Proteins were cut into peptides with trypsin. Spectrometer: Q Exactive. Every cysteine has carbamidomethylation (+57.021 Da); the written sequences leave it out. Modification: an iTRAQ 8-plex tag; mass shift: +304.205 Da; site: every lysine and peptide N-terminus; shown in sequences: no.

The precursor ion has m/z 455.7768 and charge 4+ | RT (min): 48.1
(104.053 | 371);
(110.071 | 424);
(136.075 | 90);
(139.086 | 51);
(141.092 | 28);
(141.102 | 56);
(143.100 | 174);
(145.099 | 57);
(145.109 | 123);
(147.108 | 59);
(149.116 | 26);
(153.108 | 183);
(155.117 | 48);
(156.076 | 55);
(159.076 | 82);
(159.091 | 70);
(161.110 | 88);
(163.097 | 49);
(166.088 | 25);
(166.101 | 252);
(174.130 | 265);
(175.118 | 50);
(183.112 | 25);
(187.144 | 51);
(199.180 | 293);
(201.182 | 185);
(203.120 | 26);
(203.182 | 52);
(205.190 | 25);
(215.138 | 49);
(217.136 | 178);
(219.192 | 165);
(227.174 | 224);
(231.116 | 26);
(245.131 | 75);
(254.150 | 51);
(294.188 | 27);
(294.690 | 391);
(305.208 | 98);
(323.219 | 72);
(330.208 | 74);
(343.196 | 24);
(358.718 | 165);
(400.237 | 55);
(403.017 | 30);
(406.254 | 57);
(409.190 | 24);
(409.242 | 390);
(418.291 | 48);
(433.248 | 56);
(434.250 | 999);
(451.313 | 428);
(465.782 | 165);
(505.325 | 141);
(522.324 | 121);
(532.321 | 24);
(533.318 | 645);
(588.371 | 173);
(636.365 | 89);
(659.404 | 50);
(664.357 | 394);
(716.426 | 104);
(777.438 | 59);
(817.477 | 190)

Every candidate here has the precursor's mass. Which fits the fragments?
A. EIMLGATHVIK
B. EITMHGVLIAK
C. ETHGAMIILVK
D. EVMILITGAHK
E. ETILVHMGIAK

Best fit: D

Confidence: 99%
Labelled peaks: imm. M at 104.053 | imm. H at 110.071 | int TG at 159.076 | int IT-CO at 187.144 | int IL-CO at 199.180 | int VM-CO at 203.120 | int IT at 215.138 | int MI-CO at 217.136 | int IL at 227.174 | int VM at 231.116 | int MI at 245.131 | y2²⁺ at 294.690 | whole tag at 305.208 | y3²⁺ at 330.208 | int ITGA at 343.196 | y4²⁺ at 358.718 | y5-H2O²⁺ at 400.237 | a1 at 406.254 | y5²⁺ at 409.242 | b1 at 434.250 | y1 at 451.313 | y6²⁺ at 465.782 | a2 at 505.325 | y7²⁺ at 522.324 | b2 at 533.318 | y2 at 588.371 | a3 at 636.365 | y3 at 659.404 | b3 at 664.357 | y4 at 716.426 | b4 at 777.438 | y5 at 817.477